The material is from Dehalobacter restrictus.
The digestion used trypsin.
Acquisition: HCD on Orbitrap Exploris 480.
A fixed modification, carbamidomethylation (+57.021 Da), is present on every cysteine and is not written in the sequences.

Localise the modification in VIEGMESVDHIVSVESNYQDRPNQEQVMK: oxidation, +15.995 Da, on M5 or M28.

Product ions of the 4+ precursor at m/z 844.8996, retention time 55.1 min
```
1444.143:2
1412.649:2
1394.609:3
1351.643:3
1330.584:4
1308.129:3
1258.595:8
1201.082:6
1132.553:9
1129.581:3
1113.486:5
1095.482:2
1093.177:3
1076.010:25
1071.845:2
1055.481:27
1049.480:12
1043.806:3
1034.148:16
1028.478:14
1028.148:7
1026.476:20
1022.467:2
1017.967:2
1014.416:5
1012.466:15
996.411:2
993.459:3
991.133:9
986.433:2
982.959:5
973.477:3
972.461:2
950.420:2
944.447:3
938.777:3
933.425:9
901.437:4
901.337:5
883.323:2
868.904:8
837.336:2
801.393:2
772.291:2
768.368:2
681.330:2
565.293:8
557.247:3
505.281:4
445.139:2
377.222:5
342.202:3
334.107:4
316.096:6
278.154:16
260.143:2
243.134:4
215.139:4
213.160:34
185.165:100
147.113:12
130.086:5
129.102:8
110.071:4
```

Modification at M5 explains y2 at 278.154, y17^2+ at 1026.476 and y18^2+ at 1076.010; modification at M28 does not. It is on M5, making the peptide VIEGM(ox)ESVDHIVSVESNYQDRPNQEQVMK.

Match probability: 99%
Fragment assignments: 110.071 Imm-H; 129.102 y1-H2O; 130.086 y1-NH3; 147.113 y1; 185.165 a2; 213.160 b2; 215.139 internal-IE-CO; 243.134 internal-IE; 260.143 y2-H2O; 278.154 y2; 316.096 internal-EGM(ox)-H2O; 334.107 internal-EGM(ox); 342.202 b3; 377.222 y3; 505.281 y4; 557.247 b10^2+; 565.293 y9^2+; 768.368 y12^2+; 868.904 y14^2+; 901.437 y23^3+; 933.425 y15^2+; 944.447 y24^3+; 973.477 y8; 982.959 y16^2+; 993.459 y25^3+; 1012.466 y26^3+; 1017.967 y17-NH3^2+; 1026.476 y17^2+; 1055.481 y27^3+; 1076.010 y18^2+; 1093.177 y28^3+; 1095.482 b10-H2O; 1113.486 b10; 1129.581 y9; 1132.553 y19^2+; 1201.082 y20^2+; 1258.595 y21^2+; 1351.643 y23^2+